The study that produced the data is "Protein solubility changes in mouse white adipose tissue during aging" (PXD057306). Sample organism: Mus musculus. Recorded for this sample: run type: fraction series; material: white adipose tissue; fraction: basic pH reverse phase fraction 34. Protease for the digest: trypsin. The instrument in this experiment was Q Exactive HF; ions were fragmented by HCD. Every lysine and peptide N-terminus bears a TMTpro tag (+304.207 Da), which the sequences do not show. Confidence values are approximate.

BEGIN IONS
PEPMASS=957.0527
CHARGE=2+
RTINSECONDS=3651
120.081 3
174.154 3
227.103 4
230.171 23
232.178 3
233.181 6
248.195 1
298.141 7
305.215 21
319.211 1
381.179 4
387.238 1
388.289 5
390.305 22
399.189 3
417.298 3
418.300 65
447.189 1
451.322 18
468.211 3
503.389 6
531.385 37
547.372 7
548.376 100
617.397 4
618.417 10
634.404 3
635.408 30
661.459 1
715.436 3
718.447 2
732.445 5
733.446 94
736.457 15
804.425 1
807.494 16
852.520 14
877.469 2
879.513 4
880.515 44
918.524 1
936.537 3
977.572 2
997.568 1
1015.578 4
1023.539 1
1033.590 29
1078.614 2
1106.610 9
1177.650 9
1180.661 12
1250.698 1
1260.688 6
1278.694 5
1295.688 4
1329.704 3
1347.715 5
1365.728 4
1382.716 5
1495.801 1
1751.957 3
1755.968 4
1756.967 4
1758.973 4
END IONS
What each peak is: imm. F at 120.081, int(PE) at 227.103, int(PEA) at 298.141, whole tag at 305.215, a(1) at 390.305, int(PEAT) at 399.189, b(1) at 418.300, int(SDFP) at 447.189, y(1) at 451.322, a(2) at 503.389, b(2) at 531.385, y(2) at 548.376, y(3)-H2O at 617.397, b(3) at 618.417, y(3) at 635.408, b(4)-H2O at 715.436, y(4)-H2O at 718.447, b(4) at 733.446, y(4) at 736.457, y(5) at 807.494, a(5) at 852.520, b(5) at 880.515, y(6)-H2O at 918.524, y(6) at 936.537, b(6) at 977.572, y(7)-H2O at 1015.578, y(7) at 1033.590, a(7) at 1078.614, b(7) at 1106.610, b(8) at 1177.650, y(8) at 1180.661, a(9) at 1250.698, b(9)-H2O at 1260.688, b(9) at 1278.694, y(9) at 1295.688, b(10)-H2O at 1347.715, b(10) at 1365.728, y(10) at 1382.716, y(11) at 1495.801
Proposed peptides: {"LISDFPEATSPK": "99%"}
Modifications: only the fixed ones | Molecular formula: C75[13C]14H143N15[15N]4O26 | Theoretical neutral mass: 1912.0803 Da | Precursor mass error: +5.5 ppm | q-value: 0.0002 | Observed mass: 1912.091 Da | Order not fixed by the main ion series: none